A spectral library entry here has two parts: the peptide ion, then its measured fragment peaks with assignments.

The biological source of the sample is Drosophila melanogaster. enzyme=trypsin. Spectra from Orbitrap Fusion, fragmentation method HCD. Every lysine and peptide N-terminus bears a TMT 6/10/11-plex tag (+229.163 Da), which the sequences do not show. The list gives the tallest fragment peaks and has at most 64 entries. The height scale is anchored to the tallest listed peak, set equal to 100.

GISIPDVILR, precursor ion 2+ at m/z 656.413
	120.08 : 5
	158.09 : 6 <y(1)-NH3>
	173.13 : 6 <internal-IS-CO>
	175.12 : 49 <y(1)>
	185.16 : 5
	197.13 : 5
	201.12 : 5 <internal-IS>
	213.09 : 15 <internal-PD>
	230.17 : 42 <tag ion>
	240.10 : 4
	259.20 : 4 <a(1)>
	268.16 : 7
	271.18 : 17 <y(2)-NH3>
	284.16 : 4
	287.19 : 21 <b(1)>
	288.20 : 6 <y(2)>
	293.18 : 15
	301.69 : 6
	312.15 : 15 <internal-PDV>
	357.21 : 24
	358.23 : 14
	372.28 : 17 <a(2)>
	376.27 : 29
	384.26 : 5 <y(3)-NH3>
	392.73 : 17
	400.27 : 17 <b(2)>
	425.24 : 9 <internal-IPDV>
	457.30 : 27
	459.31 : 5 <a(3)>
	469.30 : 5 <b(3)-H2O>
	474.32 : 4
	477.32 : 30
	487.31 : 45 <b(3)>
	499.79 : 6
	500.30 : 6
	500.35 : 94 <y(4)>
	538.32 : 4 <internal-PDVIL>
	572.40 : 21 <a(4)>
	582.38 : 8 <b(4)-H2O>
	585.35 : 31
	600.39 : 63 <b(4)>
	624.39 : 32
	647.41 : 4 <parent-H2O++>
	685.42 : 5
	695.41 : 7 <y(6)-NH3>
	712.43 : 27 <y(6)>
	713.41 : 34
	739.42 : 35
	784.45 : 41
	812.47 : 100 <b(6)>
	825.52 : 6 <y(7)>
	852.50 : 20
	897.53 : 11
	911.54 : 39 <b(7)>
	951.57 : 5
	980.57 : 19
	998.58 : 7
	1024.62 : 18 <b(8)>
	1052.62 : 5
	1082.65 : 16
	1136.67 : 4
	1153.69 : 30
	1154.69 : 56
	1156.70 : 51
Chance of being right: 0.99

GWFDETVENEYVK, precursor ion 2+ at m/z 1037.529
	136.08 : 5 <imm. Y>
	159.09 : 3 <imm. W>
	173.15 : 3
	175.12 : 4
	176.16 : 7
	186.15 : 5
	188.16 : 8
	230.17 : 100 <tag ion>
	244.09 : 4 <internal-EN>
	248.18 : 6
	259.20 : 10 <a(1)>
	287.19 : 32 <b(1)>
	315.26 : 3
	343.25 : 4
	373.14 : 3 <internal-ENE>
	376.28 : 71 <y(1)>
	390.71 : 3
	445.28 : 28 <a(2)>
	473.27 : 28 <b(2)>
	475.34 : 24 <y(2)>
	504.77 : 5
	592.34 : 8 <a(3)>
	620.34 : 14 <b(3)>
	637.37 : 3
	638.41 : 24 <y(3)>
	646.41 : 4
	663.38 : 3
	735.37 : 67 <b(4)>
	749.44 : 4 <y(4)-H2O>
	767.45 : 9 <y(4)>
	836.41 : 8 <a(5)>
	864.41 : 26 <b(5)>
	881.49 : 14 <y(5)>
	921.43 : 6
	937.46 : 8 <a(6)>
	947.45 : 8 <b(6)-H2O>
	965.46 : 30 <b(6)>
	1010.54 : 13 <y(6)>
	1021.50 : 3
	1029.03 : 3 <parent-NH3++>
	1029.53 : 5 <parent-NH3++ isotope>
	1046.51 : 4 <b(7)-H2O>
	1064.52 : 14 <b(7)>
	1109.60 : 5 <y(7)>
	1193.57 : 13 <b(8)>
	1194.57 : 13 <b(8) isotope>
	1210.65 : 5 <y(8)>
	1211.65 : 5 <y(8) isotope>
	1307.61 : 8 <b(9)>
	1308.61 : 10 <b(9) isotope>
	1322.68 : 3
	1339.69 : 6 <y(9)>
	1340.70 : 6 <y(9) isotope>
	1408.66 : 3 <a(10)>
	1409.66 : 4 <a(10) isotope>
	1436.65 : 8 <b(10)>
	1437.65 : 14 <b(10) isotope>
	1455.73 : 3
	1572.73 : 3
	1599.71 : 3 <b(11)>
	1600.72 : 5 <b(11) isotope>
	1699.78 : 3
	1916.92 : 4
	1917.93 : 5
Chance of being right: 0.99

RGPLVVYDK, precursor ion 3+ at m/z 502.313
	136.08 : 27 <imm. Y>
	171.15 : 3
	183.15 : 3
	193.64 : 4 <b(1)++>
	208.15 : 8
	219.15 : 4
	221.16 : 3
	222.15 : 5 <b(2)++>
	230.17 : 34 <tag ion>
	235.14 : 6
	248.17 : 6
	248.18 : 3
	262.16 : 7 <b(3)-NH3++>
	270.18 : 2
	270.68 : 5 <b(3)++>
	304.71 : 3
	313.22 : 54
	326.73 : 7
	327.22 : 33 <b(4)++>
	327.69 : 2 <y(3)++>
	341.74 : 2
	344.25 : 5
	362.75 : 55
	369.24 : 3
	376.26 : 8
	376.27 : 70 <y(1)>
	376.75 : 44 <b(5)++>
	386.27 : 8 <b(1)>
	412.29 : 18
	426.27 : 24 <b(2)-NH3>
	426.29 : 26 <b(6)++>
	491.30 : 64 <y(2)>
	493.82 : 4
	497.24 : 2
	507.82 : 6 <b(7)++>
	523.32 : 3 <b(3)-NH3>
	525.30 : 3
	565.33 : 25 <b(8)++>
	574.34 : 10
	608.41 : 11
	625.43 : 13 <a(4)>
	636.40 : 39 <b(4)-NH3>
	638.38 : 4
	653.43 : 26 <b(4)>
	654.37 : 100 <y(3)>
	665.39 : 3
	665.89 : 4
	673.90 : 9
	674.40 : 27
	707.48 : 8
	724.50 : 26 <a(5)>
	735.47 : 27 <b(5)-NH3>
	752.50 : 35 <b(5)>
	753.43 : 42 <y(4)>
	823.57 : 15 <a(6)>
	834.54 : 7 <b(6)-NH3>
	851.57 : 13 <b(6)>
	852.50 : 9 <y(5)>
	986.63 : 4 <a(7)>
	1014.63 : 2 <b(7)>
	1129.66 : 5 <b(8)>
	1147.67 : 2
	1190.67 : 4
	1194.69 : 3
Chance of being right: 0.99

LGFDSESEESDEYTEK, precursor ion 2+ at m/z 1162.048
	136.08 : 2 <imm. Y>
	167.04 : 1
	175.12 : 2
	175.16 : 2
	176.16 : 5
	188.16 : 5
	217.08 : 2 <internal-SE>
	229.17 : 2
	230.17 : 100 <tag ion>
	248.18 : 2
	303.18 : 2
	314.10 : 1 <internal-DSE-H2O>
	315.26 : 21 <a(1)>
	332.11 : 1 <internal-DSE>
	333.79 : 1
	343.25 : 23 <b(1)>
	346.12 : 2 <internal-ESE>
	359.25 : 2 <y(1)-NH3>
	376.26 : 2
	376.27 : 42 <y(1)>
	399.27 : 1
	400.27 : 20 <b(2)>
	466.41 : 1
	489.28 : 2
	505.32 : 20 <y(2)>
	519.35 : 6 <a(3)>
	535.09 : 1
	545.30 : 2
	547.34 : 9 <b(3)>
	564.37 : 2
	565.35 : 2
	588.35 : 2 <y(3)-H2O>
	590.38 : 2
	600.20 : 1
	606.36 : 22 <y(3)>
	618.32 : 7
	654.32 : 1
	662.37 : 64 <b(4)>
	749.40 : 9 <b(5)>
	769.43 : 19 <y(4)>
	836.29 : 2
	850.45 : 9 <a(6)>
	878.45 : 20 <b(6)>
	880.46 : 6 <y(5)-H2O>
	898.47 : 21 <y(5)>
	947.46 : 2 <b(7)-H2O>
	965.48 : 8 <b(7)>
	1013.49 : 6 <y(6)>
	1014.50 : 6 <y(6) isotope>
	1066.52 : 7 <a(8)>
	1076.50 : 2 <b(8)-H2O>
	1094.51 : 12 <b(8)>
	1100.53 : 10 <y(7)>
	1153.04 : 9 <parent-H2O++>
	1223.56 : 13 <b(9)>
	1229.57 : 7 <y(8)>
	1358.61 : 5 <y(9)>
	1425.61 : 18 <b(11)>
	1445.65 : 11 <y(10)>
	1554.65 : 7 <b(12)>
	1574.69 : 3 <y(11)>
	1643.71 : 2 <y(12)-H2O>
	1661.72 : 11 <y(12)>
	1718.72 : 2
Chance of being right: 0.99